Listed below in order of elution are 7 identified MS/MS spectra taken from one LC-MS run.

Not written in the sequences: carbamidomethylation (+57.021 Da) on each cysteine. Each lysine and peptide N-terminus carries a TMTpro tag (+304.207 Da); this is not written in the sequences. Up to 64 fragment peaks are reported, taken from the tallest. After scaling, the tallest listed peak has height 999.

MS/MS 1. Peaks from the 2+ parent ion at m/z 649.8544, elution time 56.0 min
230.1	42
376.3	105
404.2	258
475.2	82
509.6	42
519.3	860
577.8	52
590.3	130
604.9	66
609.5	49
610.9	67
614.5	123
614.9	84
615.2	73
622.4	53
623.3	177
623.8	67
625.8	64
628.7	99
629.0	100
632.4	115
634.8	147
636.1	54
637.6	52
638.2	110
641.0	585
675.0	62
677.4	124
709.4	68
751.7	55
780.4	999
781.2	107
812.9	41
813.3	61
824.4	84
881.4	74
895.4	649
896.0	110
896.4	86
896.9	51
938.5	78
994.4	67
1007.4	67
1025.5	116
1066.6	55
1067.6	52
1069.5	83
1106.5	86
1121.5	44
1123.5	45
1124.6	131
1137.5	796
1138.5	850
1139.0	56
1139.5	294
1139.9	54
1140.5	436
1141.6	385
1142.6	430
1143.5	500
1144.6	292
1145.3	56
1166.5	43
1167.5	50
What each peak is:
mz,ion
475.2,y5+
622.4,y6+ +F
709.4,y7+ +S
780.4,y8+ +A
895.4,y9+ +D
404.2,b1+ +V
519.3,b2+ +D
590.3,b3+ +A
677.4,b4+ +S
824.4,b5+ +F
881.4,b6+ +G
938.5,b7+ +G
1025.5,b8+ +S
1124.6,b9+ +V
1007.4,b8-H2O+
1106.5,b9-H2O+
376.3,a1+
641.0,precursor-H2O++
781.2,y8+ M+1
Ranked matches:
#1 VDASFGGSVR - firm

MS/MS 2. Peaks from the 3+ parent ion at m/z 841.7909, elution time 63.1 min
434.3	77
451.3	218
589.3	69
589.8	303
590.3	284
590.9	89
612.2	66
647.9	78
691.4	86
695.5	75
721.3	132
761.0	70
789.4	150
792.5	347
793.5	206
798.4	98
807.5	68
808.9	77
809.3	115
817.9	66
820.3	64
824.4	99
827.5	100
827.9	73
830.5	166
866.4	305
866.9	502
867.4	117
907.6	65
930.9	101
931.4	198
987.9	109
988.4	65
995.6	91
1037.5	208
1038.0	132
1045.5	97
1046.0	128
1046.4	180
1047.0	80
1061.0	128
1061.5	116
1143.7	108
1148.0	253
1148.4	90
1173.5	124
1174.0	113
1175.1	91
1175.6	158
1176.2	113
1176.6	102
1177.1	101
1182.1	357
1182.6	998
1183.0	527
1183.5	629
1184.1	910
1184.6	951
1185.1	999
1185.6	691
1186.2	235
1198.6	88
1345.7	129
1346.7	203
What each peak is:
mz,ion
451.3,y1+ +K
792.5,y4+ +ELV
907.6,y5+ +D
589.8,y7++ +RD
1046.0,y16++
434.3,b1+ +E
820.3,b5+
1143.7,b8+ +PLI
1345.7,b10+ +SD
809.3,b12++ +RD
866.4,b13++ +D
931.4,b14++ +E
987.9,b15++ +L
793.5,y4+ M+1
Ranked matches:
#1 ETNNGPLISDRDDELVK - good

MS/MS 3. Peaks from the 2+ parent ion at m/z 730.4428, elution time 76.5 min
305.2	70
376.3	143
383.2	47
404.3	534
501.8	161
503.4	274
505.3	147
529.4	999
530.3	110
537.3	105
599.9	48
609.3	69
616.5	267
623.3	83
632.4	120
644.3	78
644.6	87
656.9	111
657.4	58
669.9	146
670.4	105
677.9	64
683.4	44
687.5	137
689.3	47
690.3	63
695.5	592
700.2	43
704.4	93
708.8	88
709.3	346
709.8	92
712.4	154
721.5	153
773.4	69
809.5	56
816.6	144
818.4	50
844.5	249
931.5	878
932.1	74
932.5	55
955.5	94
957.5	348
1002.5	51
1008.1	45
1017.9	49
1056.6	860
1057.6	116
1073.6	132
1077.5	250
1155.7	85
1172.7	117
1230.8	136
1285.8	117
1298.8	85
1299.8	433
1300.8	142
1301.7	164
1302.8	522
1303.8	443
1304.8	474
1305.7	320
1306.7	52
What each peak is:
mz,ion
529.4,y5+
644.3,y6+ +D
773.4,y7+ +E
844.5,y8+ +A
957.5,y9+ +I
1056.6,y10+ +V
404.3,b1+ +V
503.4,b2+ +V
616.5,b3+ +I
687.5,b4+ +A
816.6,b5+ +E
931.5,b6+ +D
1002.5,b7+ +A
1073.6,b8+ +A
1172.7,b9+ +V
1285.8,b10+ +L
376.3,a1+
721.5,precursor-H2O++
530.3,y5+ M+1
1057.6,y10+ M+1
Ranked matches:
#1 VVIAEDAAVLR - firm

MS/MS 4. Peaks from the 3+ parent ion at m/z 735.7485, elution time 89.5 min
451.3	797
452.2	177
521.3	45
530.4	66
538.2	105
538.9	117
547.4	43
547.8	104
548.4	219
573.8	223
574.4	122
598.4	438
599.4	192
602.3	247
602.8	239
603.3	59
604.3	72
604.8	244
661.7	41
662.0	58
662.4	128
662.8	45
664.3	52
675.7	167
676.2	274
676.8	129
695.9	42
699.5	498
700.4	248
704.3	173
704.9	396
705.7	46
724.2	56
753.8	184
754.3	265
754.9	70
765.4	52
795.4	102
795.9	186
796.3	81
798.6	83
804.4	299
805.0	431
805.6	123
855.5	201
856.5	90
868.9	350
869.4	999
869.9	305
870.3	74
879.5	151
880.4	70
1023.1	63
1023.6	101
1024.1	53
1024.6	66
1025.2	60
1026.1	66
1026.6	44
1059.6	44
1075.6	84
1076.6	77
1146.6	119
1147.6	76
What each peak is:
mz,ion
451.3,y1+ +K
598.4,y2+ +F
699.5,y3+ +T
798.6,y4+ +V
855.5,y5+ +G
1059.6,y7+ +GF
530.4,y7++
765.4,b4+
879.5,b5+ +N
1075.6,b7+ +PV
538.2,b7++
1146.6,b8+ +A
573.8,b8++
602.3,b9++ +G
675.7,b10++ +F
704.3,b11++ +G
753.8,b12++ +V
804.4,b13++ +T
521.3,y7-H2O++
868.9,b14-H2O++
452.2,y1+ M+1
599.4,y2+ M+1
700.4,y3+ M+1
856.5,y5+ M+1
880.4,b5+ M+1
1147.6,b8+ M+1
Ranked matches:
#1 QGFQNPVAGFGVTFK - firm

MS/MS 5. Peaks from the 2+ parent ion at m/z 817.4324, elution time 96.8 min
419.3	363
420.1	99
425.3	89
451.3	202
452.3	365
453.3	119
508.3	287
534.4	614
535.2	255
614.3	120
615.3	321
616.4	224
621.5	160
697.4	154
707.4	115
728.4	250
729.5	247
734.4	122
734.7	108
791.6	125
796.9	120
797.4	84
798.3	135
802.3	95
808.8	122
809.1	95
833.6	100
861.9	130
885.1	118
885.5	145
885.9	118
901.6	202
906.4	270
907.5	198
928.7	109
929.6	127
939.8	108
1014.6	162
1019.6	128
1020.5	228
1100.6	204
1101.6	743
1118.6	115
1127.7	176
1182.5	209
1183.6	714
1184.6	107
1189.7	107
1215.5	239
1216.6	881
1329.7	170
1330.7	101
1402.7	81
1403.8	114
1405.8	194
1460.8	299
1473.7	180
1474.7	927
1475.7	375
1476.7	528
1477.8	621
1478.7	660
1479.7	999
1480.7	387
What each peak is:
mz,ion
419.3,y3+ +LMR
534.4,y4+ +D
906.4,y8+
1019.6,y9+ +L
1182.5,y10+ +Y
452.3,b1+ +F
615.3,b2+ +Y
728.4,b3+ +L
1100.6,b7+
1215.5,b8+ +D
802.3,y7-NH3+
797.4,b4-H2O+
453.3,b1+ M+1
535.2,y4+ M+1
907.5,y8+ M+1
Ranked matches:
#1 FYLSLGDDLMR - firm

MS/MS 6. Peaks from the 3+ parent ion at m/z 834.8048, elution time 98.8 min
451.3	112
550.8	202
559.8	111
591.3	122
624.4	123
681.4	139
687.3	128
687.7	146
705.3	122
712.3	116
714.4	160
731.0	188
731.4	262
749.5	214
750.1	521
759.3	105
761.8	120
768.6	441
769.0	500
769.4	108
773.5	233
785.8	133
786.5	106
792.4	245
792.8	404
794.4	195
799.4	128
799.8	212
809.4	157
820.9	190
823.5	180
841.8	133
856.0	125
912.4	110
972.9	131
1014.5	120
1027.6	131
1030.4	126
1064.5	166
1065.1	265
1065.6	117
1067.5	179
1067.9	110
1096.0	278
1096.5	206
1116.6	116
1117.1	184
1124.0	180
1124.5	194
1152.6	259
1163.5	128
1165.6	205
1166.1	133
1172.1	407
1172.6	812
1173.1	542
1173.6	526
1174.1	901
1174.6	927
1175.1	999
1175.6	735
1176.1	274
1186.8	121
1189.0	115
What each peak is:
mz,ion
591.3,b4+
759.3,b6+ +PA
Ranked matches:
#1 ATGGPAEQTFATLIGLELRPR - good

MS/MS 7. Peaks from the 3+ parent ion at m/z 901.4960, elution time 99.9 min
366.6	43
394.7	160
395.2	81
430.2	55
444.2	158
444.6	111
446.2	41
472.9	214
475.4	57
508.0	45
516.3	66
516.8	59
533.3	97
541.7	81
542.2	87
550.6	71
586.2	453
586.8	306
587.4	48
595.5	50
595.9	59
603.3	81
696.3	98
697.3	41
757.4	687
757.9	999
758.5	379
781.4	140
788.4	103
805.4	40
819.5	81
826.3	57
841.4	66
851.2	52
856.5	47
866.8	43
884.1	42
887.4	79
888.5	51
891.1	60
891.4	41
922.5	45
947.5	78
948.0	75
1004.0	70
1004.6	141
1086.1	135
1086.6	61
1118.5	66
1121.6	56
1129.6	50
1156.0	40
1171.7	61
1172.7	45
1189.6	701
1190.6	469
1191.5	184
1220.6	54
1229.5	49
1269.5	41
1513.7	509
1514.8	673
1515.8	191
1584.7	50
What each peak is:
mz,ion
446.2,y4+
533.3,y5+ +S
696.3,y6+ +Y
922.5,y8+ +LL
1121.6,y10+ +QA
1220.6,y11+ +V
1513.7,y14+ +PPV
757.9,y14++
1584.7,y15+ +A
603.3,b3+ +VAQ
788.4,b5+ +QG
394.7,b5++
887.4,b6+ +V
444.2,b6++
472.9,b7++ +G
1118.5,b9+ +SS
1189.6,b10+ +A
891.1,b16++
947.5,b17++ +L
1004.6,b18++ +L
1086.1,b19++ +Y
586.2,b3-NH3+ or b10-H2O++
697.3,y6+ M+1
888.5,b6+ M+1
1190.6,b10+ M+1
Ranked matches:
#1 VAQQGVGSSAPPVVQALLYSAEAR - firm

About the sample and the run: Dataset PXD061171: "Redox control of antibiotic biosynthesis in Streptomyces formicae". The sample originates from Streptomyces formicae. Conditions of this sample: material: whole-cell biomass; medium: SFM agar; time: 5 days growth. The proteins had been digested by trypsin. Instrument: Orbitrap Eclipse; fragmentation: CID. Fragment tolerance: 0.5 m/z.